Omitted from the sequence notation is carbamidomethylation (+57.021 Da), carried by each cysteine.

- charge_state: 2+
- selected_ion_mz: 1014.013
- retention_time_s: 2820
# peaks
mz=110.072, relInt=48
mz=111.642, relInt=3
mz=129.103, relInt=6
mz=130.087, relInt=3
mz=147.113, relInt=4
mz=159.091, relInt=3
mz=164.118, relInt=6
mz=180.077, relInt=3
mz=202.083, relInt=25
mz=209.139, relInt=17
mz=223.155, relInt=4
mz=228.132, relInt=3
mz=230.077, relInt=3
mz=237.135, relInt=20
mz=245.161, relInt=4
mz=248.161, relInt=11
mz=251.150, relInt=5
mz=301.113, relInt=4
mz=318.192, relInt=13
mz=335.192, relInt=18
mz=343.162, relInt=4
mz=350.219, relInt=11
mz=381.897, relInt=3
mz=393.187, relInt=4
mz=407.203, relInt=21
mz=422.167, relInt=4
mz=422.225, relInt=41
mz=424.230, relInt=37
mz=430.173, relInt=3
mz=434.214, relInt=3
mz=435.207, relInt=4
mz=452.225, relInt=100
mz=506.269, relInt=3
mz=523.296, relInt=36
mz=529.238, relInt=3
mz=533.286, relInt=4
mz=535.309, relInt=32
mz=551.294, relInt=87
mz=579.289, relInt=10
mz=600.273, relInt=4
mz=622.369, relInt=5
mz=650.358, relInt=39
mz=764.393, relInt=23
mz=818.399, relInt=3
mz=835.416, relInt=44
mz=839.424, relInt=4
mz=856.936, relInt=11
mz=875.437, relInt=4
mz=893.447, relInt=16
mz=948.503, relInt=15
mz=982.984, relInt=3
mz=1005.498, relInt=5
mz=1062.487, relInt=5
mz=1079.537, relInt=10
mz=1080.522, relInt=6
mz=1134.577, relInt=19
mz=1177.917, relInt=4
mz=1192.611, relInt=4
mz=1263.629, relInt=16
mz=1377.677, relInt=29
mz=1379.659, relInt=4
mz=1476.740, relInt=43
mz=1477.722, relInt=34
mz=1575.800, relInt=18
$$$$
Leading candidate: SNIHVVNEWIANDISSTK, probability 0.99
Molecular formula: C88H139N25O30; Share of listed intensity explained: 82%; Observed mass: 2026.011 Da; Stretches of unproven order: S1-N2, N7-E8, A11-N12
Matched peaks:
  110.072 immonium H
  129.103 y1-H2O
  130.087 y1-NH3
  147.113 y1
  159.091 immonium W
  202.083 b2
  209.139 internal-HV-CO
  223.155 internal-IH-CO
  228.132 internal-NI
  230.077 internal-ND
  237.135 internal-HV
  248.161 y2
  251.150 internal-IH
  301.113 internal-AND
  335.192 y3
  343.162 internal-VNE
  350.219 internal-IHV
  422.225 y4
  424.230 a4
  430.173 internal-NEW
  434.214 b4-H2O
  452.225 b4
  523.296 a5
  529.238 internal-VNEW
  533.286 b5-H2O
  535.309 y5
  551.294 b5
  622.369 a6
  650.358 b6
  818.399 y8-NH3
  835.416 y8
  856.936 y15(2+)
  875.437 b8-H2O
  893.447 b8
  948.503 y9
  1005.498 p-NH3(2+)
  1062.487 b9-NH3
  1079.537 b9
  1134.577 y10
  1192.611 b10
  1377.677 b12
  1476.740 y13
  1575.800 y14

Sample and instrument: This sample is of Homo sapiens origin. Proteins were digested with trypsin. Fragmentation by HCD.